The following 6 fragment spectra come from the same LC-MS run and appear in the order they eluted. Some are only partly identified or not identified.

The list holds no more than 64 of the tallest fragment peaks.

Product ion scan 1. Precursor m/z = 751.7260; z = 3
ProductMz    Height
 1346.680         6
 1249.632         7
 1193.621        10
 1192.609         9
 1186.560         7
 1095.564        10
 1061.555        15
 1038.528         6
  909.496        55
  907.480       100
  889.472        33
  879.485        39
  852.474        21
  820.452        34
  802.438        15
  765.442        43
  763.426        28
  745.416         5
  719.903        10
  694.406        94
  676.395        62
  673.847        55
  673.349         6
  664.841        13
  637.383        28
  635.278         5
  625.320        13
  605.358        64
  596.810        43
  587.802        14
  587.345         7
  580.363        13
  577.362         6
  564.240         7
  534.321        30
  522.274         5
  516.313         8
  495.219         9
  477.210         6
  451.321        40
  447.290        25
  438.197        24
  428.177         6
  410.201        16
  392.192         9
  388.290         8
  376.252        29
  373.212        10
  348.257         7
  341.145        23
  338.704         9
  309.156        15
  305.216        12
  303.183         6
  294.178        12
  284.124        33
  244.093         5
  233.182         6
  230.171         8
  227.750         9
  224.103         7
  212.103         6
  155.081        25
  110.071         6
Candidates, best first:
#1 (+304.21)-AASAASGSPGPGEGSAGGEK(+304.21) [confident]
Backbone bonds with an ion: 18 of 19 | Measured neutral mass: 2252.156 Da
Peak assignments: 907.48 b8, 694.41 y4, 605.36 b4, 676.40 b5, 673.85 y12++, 909.50 y7, 596.81 y10++, 765.44 y5, 451.32 y1, 879.49 a8, 820.45 b7, 284.12 int. PGE, 889.47 b8-H2O, 534.32 b3, 376.25 b1, 637.38 y3, 763.43 b6, 447.29 b2, 155.08 int. PG, 438.20 int. PGPGE, 341.15 int. GPGE, 852.47 y6, 1061.56 b10, 802.44 b7-H2O, 309.16 int. PGPG, 587.80 y10-H2O++, 664.84 y12-H2O++, 625.32 y11++, 580.36 y2, 305.22 intact tag, 1095.56 y9, 1193.62 y10 isotope, 495.22 int. PGPGEG, 338.70 y4-H2O++, 1192.61 y10, 516.31 b3-H2O, 348.26 a1, 587.35 b4-H2O, 1249.63 y11, 212.10 int. GPG, 1346.68 y12, 428.18 int. PGEGS, 577.36 a4, 745.42 b6-H2O, 244.09 int. GEG

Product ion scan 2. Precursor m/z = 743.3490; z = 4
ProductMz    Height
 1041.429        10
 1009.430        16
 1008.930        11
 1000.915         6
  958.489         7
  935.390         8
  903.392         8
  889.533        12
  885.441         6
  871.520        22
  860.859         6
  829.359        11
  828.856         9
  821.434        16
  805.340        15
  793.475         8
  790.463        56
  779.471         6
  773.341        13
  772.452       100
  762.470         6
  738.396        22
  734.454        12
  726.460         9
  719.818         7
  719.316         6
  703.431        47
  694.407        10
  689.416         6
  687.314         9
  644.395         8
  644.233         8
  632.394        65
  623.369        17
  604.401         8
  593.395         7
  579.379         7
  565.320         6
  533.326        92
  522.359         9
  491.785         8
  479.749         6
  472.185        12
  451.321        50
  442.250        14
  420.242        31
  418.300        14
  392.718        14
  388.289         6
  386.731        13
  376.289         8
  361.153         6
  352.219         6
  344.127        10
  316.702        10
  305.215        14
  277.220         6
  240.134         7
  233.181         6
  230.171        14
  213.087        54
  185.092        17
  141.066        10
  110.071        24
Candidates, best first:
#1 (+304.21)-DLVASVPDMQGDGEDNHM(+15.99)DGDK(+304.21) isolated at M+1 [fairly confident]
#2 (+304.21)-DLVASVPDMQ(+0.98)GDGEDNHM(+15.99)DGDK(+304.21) [doubtful]
Backbone bonds with an ion: 11 of 21 | Measured neutral mass: 2969.367 Da (M+1 peak)
Peak assignments (first sequence): 772.45 b5-H2O, 533.33 b2, 632.39 b3, 790.46 b5, 213.09 int. PD, 451.32 y1, 703.43 b4, 420.24 b1, 110.07 immonium H, 738.40 y4, 871.52 b6-H2O, 623.37 y3, 185.09 int. PD-CO, 821.43 y5-CH4SO, 805.34 y12++, 305.22 intact tag, 773.34 y12-CH4SO++, 889.53 b6, 472.19 int. PDMQ, 344.13 int. PDM, 687.31 y10-CH4SO++, 604.40 a3, 644.23 int. PDMQGD, 958.49 y6-CH4SO, 719.82 y10++ isotope, 860.86 y13-NH3++, 762.47 a5, 719.32 y10++

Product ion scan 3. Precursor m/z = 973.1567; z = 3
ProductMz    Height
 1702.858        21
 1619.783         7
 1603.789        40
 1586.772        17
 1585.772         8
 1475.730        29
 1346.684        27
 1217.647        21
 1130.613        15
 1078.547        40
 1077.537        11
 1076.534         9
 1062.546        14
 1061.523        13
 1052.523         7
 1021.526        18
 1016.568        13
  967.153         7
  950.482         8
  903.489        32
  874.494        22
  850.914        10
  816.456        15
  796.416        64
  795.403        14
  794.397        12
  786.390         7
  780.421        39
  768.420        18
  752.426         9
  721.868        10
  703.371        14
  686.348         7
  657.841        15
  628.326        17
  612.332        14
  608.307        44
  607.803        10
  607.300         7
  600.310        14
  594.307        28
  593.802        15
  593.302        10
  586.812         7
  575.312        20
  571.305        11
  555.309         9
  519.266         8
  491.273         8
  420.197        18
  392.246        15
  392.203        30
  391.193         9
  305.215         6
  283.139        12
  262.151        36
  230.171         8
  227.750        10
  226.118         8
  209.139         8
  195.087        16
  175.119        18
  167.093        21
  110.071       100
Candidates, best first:
#1 (+304.21)-SYGPAP(+15.99)GAGHVQEESNLSLQALESR [tentative]
#2 (+304.21)-SYGP(+15.99)APGAGHVQEESNLSLQALESR [doubtful]
Measured neutral mass: 2916.448 Da
Peak assignments (first sequence): 110.07 immonium H, 608.31 b10++, 1603.79 y14, 1078.55 b9, 780.42 b5, 262.15 y2, 903.49 y8, 1475.73 y13, 1346.68 y12, 167.09 int. GH-CO, 1217.65 y11, 1702.86 y15, 575.31 y5, 1021.53 b8, 175.12 y1, 1586.77 y14-NH3, 195.09 int. GH, 1130.61 y10, 392.25 b1, 657.84 b11++, 816.46 y7, 612.33 b3, 703.37 y6, 1016.57 y9, 850.91 b14++, 721.87 b12++, 555.31 b2, 391.19 y3, 752.43 a5, 1585.77 y14-H2O, 226.12 int. GPA, 950.48 b7, 967.15 parent-H2O+++, 786.39 b13++, 686.35 y6-NH3, 305.22 intact tag

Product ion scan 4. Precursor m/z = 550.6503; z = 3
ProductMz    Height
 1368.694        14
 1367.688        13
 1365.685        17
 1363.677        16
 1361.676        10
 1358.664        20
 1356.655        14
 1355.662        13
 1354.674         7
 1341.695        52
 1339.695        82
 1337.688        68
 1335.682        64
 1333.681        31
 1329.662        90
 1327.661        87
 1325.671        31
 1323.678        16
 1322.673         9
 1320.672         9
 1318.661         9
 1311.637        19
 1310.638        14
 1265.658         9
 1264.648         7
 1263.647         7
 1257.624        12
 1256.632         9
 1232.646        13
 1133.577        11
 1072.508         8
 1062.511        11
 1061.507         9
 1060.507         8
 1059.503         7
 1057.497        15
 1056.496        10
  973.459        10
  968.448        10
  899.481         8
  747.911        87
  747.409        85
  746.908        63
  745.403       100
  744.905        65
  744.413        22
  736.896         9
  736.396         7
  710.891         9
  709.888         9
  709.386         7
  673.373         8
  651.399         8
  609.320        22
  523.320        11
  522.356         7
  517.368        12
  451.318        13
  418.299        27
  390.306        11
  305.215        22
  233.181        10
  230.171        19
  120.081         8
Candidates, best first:
#1 (+304.21)-IVFSPEEAK(+304.21) and a sodium ion in place of a proton (+21.982 Da), position not fixed by the fragments [tentative]
Measured neutral mass: 1648.929 Da
Peak assignments: 418.30 b1, 305.22 intact tag, 1232.65 y8, 451.32 y1, 517.37 b2, 390.31 a1, 1133.58 y7, 899.48 y5, 120.08 immonium F, 673.37 y3, 522.36 y2

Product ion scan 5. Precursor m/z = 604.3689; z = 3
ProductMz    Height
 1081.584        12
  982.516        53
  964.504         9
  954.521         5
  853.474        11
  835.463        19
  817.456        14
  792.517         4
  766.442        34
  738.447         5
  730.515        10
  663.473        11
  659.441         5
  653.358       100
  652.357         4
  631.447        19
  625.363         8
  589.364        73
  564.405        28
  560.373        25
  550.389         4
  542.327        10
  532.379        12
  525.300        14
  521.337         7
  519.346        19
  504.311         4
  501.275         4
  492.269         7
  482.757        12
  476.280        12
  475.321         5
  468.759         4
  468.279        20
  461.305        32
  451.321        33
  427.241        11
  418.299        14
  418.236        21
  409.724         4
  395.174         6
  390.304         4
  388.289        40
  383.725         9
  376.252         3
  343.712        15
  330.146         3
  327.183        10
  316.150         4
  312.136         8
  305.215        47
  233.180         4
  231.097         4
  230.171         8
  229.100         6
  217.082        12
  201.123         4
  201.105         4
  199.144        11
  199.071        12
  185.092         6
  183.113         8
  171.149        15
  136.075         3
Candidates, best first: unassigned
Measured neutral mass: 1810.085 Da

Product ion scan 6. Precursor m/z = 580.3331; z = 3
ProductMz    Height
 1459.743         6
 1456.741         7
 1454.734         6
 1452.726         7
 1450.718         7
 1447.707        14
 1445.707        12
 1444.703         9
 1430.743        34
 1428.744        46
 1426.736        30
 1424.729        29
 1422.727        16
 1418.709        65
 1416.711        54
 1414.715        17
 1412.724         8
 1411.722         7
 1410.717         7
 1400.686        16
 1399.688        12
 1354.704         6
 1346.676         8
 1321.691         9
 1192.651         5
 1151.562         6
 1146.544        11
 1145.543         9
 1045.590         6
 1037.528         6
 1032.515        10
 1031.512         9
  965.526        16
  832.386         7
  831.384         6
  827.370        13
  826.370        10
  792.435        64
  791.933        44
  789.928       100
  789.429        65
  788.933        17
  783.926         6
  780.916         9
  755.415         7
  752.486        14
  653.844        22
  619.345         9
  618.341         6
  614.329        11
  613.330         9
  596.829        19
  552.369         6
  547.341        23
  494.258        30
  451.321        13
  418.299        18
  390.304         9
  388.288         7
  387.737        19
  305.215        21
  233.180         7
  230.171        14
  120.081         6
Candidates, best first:
#1 (+304.21)-IEFGVDVTTK(+304.21) with a sodium ion in place of a proton (+21.982 Da); the site is not settled [tentative]
Measured neutral mass: 1737.977 Da
Peak assignments: 547.34 b2, 305.22 intact tag, 596.83 y8++, 418.30 b1, 752.49 y4, 451.32 y1, 1321.69 y9, 390.30 a1, 552.37 y2, 1045.59 y7, 120.08 immonium F, 1192.65 y8

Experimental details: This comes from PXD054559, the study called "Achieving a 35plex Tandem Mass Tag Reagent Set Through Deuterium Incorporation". This sample is of Homo sapiens origin. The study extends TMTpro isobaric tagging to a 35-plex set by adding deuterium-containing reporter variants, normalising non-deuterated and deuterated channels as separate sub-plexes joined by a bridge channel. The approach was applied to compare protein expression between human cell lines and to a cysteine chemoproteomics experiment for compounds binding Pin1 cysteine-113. Sample conditions: material: cells. Proteins were proteolysed with trypsin. Precursor fragmentation: HCD.